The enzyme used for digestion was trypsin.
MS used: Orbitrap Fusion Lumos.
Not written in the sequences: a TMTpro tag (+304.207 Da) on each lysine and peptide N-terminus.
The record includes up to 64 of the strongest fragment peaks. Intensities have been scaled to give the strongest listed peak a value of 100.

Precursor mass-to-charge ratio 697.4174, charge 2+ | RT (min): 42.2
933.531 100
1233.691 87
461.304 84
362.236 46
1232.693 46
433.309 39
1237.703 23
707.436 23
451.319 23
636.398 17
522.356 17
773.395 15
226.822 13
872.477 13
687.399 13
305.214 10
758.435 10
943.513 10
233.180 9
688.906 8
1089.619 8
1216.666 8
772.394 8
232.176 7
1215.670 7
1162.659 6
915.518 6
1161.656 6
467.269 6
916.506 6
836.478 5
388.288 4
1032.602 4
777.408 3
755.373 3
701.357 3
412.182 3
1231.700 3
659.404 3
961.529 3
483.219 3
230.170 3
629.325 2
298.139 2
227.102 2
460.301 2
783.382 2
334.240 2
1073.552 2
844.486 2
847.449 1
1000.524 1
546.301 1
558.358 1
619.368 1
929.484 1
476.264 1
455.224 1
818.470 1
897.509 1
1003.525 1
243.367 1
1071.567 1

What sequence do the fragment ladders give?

Precursor at m/z 697.4174 and 2+, hence neutral mass 1392.820 Da.

y series, C-terminal residue first, counted from water plus a proton (19.018):
y1 451.319: +432.301 = K(+304.21)
y2 522.356: +71.037 = A
y3 636.398: +114.042 = N
y4 707.436: +71.038 = A
y5 836.478: +129.042 = E
y6 933.531: +97.053 = P
y7 1032.602: +99.071 = V
The gap from the last y ion to the whole peptide (MH+) is 361.23, which corresponds to G with the terminal +304.21

b-ion ladder, read starting at the N-terminus, from a single proton (1.007):
b1 362.236: +361.229 = G with the terminal +304.21
b2 461.304: +99.068 = V
b3 558.358: +97.054 = P
b4 687.399: +129.041 = E
b5 758.435: +71.036 = A
b6 872.477: +114.042 = N
b7 943.513: +71.036 = A
What remains between the final b ion and the whole peptide (MH+, less water)? 432.30 = K(+304.21)

The matched peptide reads GVPEANAK and has a calculated mass of 1392.822 Da.

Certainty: 99%
Matched peaks:
227.102 internal PE
298.139 internal PEA
305.214 whole tag
334.240 a1
362.236 b1
412.182 internal PEAN
433.309 a2
451.319 y1
461.304 b2
467.269 y6^2
483.219 internal PEANA
522.356 y2
558.358 b3
619.368 y3-17
636.398 y3
659.404 a4
687.399 b4
688.906 precursor-17^2
707.436 y4
758.435 b5
818.470 y5-18
836.478 y5
844.486 a6
872.477 b6
915.518 y6-18
916.506 y6-17
933.531 y6
943.513 b7
1032.602 y7